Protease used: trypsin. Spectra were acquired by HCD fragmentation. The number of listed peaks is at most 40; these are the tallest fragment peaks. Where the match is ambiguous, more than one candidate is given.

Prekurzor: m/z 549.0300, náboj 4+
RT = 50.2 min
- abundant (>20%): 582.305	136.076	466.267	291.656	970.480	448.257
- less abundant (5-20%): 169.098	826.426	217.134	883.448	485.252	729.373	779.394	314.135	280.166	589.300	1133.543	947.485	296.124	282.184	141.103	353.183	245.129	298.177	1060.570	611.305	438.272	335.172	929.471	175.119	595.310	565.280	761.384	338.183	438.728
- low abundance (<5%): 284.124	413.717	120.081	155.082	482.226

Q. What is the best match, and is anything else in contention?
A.
#1 PAPSLPTDPALYSGPFPFYR (prob. 0.99)

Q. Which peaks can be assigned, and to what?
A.
ion	m/z
y1 +R	175.119
y2 +Y	338.183
y3 +F	485.252
y4 +P	582.305
y4++	291.656
y5 +F	729.373
y6 +P	826.426
y6++	413.717
y7 +G	883.448
y8 +S	970.480
y9 +Y	1133.543
b2 +PA	169.098
b4 +PS	353.183
b5 +L	466.267
b8 +PTD	779.394
b10 +PA	947.485
b11 +L	1060.570
y4-NH3	565.280
b4-H2O	335.172
b5-H2O	448.257
b8-H2O	761.384
b10-H2O	929.471
a2	141.103
a5	438.272
int GP	155.082
int PF-CO	217.134
int PF	245.129
int PSL-H2O	280.166
int PAL	282.184
int DPA	284.124
int PTD-H2O	296.124
int PSL	298.177
int PTD	314.135
int PTDPA	482.226
int PALYSG	589.300
int PTDPAL	595.310
int PSLPTD	611.305
imm F	120.081
imm Y	136.076

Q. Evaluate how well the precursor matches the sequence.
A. The calculated m/z is 549.0308, so the error is -1.5 ppm.

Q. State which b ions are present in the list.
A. b2, b4, b5, b8, b10 and b11.

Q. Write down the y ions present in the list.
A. y1, y2, y3, y4, y5, y6, y7, y8 and y9.

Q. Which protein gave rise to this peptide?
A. Decapping and exoribonuclease protein (DXO, O77932), residues 25 to 44.